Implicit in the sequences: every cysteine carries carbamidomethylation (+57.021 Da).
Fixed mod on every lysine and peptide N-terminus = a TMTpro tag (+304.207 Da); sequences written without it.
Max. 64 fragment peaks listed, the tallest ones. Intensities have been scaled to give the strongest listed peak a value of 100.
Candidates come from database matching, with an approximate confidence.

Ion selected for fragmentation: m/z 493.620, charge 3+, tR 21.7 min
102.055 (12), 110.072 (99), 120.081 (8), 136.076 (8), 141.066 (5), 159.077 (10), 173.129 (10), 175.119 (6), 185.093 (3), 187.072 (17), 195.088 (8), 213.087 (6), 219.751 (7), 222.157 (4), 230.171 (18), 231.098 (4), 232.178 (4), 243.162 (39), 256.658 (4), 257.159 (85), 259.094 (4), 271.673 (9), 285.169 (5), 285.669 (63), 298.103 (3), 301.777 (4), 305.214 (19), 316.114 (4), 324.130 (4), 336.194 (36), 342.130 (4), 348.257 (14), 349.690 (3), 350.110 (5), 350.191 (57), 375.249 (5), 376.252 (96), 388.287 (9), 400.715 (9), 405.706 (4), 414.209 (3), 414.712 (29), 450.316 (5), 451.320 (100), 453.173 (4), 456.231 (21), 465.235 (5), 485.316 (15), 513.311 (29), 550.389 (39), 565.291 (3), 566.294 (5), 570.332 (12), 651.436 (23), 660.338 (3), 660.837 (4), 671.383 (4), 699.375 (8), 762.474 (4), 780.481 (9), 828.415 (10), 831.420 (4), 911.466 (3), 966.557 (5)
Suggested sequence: AHGEETVK [near certain]
Chemical formula: C52[13C]14H109N13[15N]4O20
Theoretical neutral mass: 1477.8386 Da
Explained intensity: 77%
Backbone bonds with an ion: 7 of 7
Measured neutral mass: 1477.838 Da
Order not shown by the fragments: none
Marked peaks:
102.055 12 Imm-E
110.072 99 Imm-H
120.081 8 ?
136.076 8 ?
141.066 5 ?
159.077 10 int. GE-CO
173.129 10 ?
175.119 6 ?
185.093 3 ?
187.072 17 int. GE
195.088 8 int. HG
213.087 6 int. ET-H2O
219.751 7 ?
222.157 4 ?
230.171 18 ?
231.098 4 int. ET
232.178 4 ?
243.162 39 ?
256.658 4 ?
257.159 85 b2++
259.094 4 int. EE
271.673 9 ?
285.169 5 ?
285.669 63 b3++
298.103 3 int. GEE-H2O
301.777 4 ?
305.214 19 whole tag
316.114 4 int. GEE
324.130 4 int. HGE
336.194 36 ?
342.130 4 ?
348.257 14 a1+
349.690 3 ?
350.110 5 ?
350.191 57 b4++
375.249 5 ?
376.252 96 b1+
388.287 9 ?
400.715 9 ?
405.706 4 b5-H2O++
414.209 3 ?
414.712 29 b5++
450.316 5 ?
451.320 100 y1+
453.173 4 int. HGEE
456.231 21 b6-H2O++
465.235 5 b6++
485.316 15 a2+
513.311 29 b2+
550.389 39 y2+
565.291 3 ?
566.294 5 ?
570.332 12 b3+
651.436 23 y3+
660.338 3 ?
660.837 4 ?
671.383 4 a4+
699.375 8 b4+
762.474 4 y4-H2O+
780.481 9 y4+
828.415 10 b5+
831.420 4 ?
911.466 3 ?
966.557 5 ?

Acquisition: Origin (species): Arabidopsis thaliana. The sample: material: seedlings; medium: MS solid medium. Peptides were produced with trypsin as the protease. Instrument and fragmentation method: Q Exactive HF, HCD.